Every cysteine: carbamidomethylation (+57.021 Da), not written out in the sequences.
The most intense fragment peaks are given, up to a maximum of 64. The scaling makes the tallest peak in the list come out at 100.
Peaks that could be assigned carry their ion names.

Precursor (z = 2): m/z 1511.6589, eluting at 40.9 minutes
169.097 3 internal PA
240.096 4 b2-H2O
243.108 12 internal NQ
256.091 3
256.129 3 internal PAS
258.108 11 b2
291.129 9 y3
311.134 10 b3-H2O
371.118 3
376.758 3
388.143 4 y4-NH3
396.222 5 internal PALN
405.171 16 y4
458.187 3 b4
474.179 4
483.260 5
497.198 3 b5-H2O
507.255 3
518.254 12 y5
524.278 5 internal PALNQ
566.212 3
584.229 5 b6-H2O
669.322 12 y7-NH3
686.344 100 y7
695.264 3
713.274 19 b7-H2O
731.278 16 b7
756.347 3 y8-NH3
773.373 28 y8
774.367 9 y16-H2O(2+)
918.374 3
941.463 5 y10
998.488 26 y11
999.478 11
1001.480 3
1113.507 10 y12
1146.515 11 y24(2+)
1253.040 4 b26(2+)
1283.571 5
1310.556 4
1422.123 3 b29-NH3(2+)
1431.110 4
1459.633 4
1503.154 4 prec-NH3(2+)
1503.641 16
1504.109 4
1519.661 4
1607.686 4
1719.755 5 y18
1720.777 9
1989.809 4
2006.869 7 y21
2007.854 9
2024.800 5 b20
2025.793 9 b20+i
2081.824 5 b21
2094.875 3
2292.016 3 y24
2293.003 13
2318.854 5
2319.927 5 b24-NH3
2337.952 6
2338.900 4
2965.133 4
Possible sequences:
1) EQAEGSEPTSGTEGPEHSVN(+0.98)GPASPALNQGS	very likely, 90%
Molecular formula: C122H188N36O54 | Theoretical neutral mass: 3021.3072 Da | Precursor mass error: -1.3 ppm | Bond coverage: 13 of 30 | Protein match: Receptor-type tyrosine-protein phosphatase C (PTPRC, P08575) | Protein positions: 1276-1306 | Protein's organism: Homo sapiens | Precursor neutral mass: 3021.303 Da | Residues whose order the peaks leave open: E1-Q2, A3-E4, G5-E7, P8-S10, G11-E13, G14-V19, P22-A23, P25-A26, Q29-S31

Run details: This sample is of Homo sapiens origin. Sample details: extract: whole proteome; method: triplex SILAC (light/medium/heavy), basic reversed-phase fractionation, Q Exactive; silac mix: light lenalidomide 1 uM, medium lenalidomide 10 uM, heavy DMSO; fraction: 06. The method of fragmentation was HCD.